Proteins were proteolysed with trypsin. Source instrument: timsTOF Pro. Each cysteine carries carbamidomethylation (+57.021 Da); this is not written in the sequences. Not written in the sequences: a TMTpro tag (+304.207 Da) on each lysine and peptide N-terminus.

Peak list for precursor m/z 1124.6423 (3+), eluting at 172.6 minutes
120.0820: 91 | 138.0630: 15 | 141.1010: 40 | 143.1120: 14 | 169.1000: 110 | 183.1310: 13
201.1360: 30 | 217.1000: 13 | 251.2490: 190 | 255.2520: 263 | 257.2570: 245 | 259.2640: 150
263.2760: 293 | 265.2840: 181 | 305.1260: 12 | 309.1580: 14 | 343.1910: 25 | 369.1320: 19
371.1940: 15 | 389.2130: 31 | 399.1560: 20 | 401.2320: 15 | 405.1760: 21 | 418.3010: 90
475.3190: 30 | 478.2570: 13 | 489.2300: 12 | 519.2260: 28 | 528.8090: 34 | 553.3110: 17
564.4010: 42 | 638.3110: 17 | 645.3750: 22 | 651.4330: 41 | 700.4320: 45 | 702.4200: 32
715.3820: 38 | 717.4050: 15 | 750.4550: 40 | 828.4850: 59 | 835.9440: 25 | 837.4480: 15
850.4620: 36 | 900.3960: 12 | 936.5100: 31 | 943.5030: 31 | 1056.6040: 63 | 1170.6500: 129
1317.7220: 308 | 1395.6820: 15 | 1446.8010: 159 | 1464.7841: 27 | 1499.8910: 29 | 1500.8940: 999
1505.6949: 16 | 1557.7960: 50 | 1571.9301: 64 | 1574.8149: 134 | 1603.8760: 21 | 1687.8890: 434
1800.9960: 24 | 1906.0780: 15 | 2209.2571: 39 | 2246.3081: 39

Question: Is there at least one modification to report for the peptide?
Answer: No, there is none to report.

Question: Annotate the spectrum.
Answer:
120.0820,Imm-F
371.1940,internal EQL
405.1760,internal FEQ
418.3010,b1
475.3190,b2
564.4010,y2
645.3750,y10-17^2+
651.4330,y3
700.4320,b5
702.4200,y11^2+
828.4850,b6
943.5030,b7
1056.6040,b8
1170.6500,b9
1317.7220,b10
1500.8940,y12
1557.7960,b12-17
1571.9301,y13
1574.8149,b12
1687.8890,b13
1800.9960,b14

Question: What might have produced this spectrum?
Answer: IGPGAQDLNFEQLLAPPALGSDLVSLK
Probability: 0.99

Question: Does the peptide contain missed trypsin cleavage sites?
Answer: No.